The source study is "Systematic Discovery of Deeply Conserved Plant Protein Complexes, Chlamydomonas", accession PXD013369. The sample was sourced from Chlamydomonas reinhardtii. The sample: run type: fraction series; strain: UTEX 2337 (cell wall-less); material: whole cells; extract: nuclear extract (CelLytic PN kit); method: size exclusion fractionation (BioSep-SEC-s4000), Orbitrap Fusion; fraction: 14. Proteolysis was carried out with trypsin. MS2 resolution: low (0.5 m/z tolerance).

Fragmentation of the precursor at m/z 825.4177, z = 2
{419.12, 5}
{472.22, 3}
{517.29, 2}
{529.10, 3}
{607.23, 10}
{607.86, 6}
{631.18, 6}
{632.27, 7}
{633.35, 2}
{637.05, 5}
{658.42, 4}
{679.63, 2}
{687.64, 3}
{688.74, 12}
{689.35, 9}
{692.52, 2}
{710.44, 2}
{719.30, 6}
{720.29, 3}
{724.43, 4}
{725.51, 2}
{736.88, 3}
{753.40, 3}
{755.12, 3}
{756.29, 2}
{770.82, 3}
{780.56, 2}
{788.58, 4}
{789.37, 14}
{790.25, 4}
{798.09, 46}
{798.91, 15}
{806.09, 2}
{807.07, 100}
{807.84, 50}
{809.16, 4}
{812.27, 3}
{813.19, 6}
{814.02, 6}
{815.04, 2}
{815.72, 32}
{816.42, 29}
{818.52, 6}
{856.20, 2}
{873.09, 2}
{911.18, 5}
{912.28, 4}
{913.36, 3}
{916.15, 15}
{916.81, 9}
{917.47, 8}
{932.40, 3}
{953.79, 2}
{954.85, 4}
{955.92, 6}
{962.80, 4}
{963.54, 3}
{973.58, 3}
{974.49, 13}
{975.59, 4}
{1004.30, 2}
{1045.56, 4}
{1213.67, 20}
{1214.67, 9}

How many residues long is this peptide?
It has 16 residues.

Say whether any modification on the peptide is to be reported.
No, nothing to report.

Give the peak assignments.
816.42 = parent-H2O++ | 1213.67 = y13 | 974.49 = y10 | 688.74 = y14++ | 607.23 = y13++ | 1214.67 = y13 13C | 917.47 = y9 | 632.27 = y6 | 719.30 = y7 | 419.12 = b3-H2O | 975.59 = y10 13C | 1045.56 = y11 | 720.29 = y7 13C | 517.29 = y5 | 633.35 = y6 13C

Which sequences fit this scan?
* WSYPAAGVVSDATLGR (prob. 0.99)